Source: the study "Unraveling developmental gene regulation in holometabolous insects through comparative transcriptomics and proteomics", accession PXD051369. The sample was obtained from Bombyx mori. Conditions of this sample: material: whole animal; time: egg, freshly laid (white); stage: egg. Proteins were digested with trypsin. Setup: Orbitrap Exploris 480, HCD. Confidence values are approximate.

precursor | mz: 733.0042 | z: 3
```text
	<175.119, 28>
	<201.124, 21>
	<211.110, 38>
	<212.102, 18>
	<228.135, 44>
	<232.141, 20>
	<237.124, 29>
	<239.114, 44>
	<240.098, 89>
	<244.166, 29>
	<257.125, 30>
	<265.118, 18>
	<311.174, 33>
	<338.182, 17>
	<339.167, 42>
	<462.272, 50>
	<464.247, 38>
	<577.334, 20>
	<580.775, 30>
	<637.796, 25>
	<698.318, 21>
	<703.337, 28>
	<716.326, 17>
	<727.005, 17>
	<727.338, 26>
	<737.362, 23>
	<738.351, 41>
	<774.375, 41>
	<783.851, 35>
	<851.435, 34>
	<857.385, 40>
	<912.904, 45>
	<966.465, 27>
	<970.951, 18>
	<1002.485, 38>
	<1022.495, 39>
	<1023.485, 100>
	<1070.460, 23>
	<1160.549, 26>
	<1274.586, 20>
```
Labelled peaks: nothing assigned
Likeliest peptide: no peptide assigned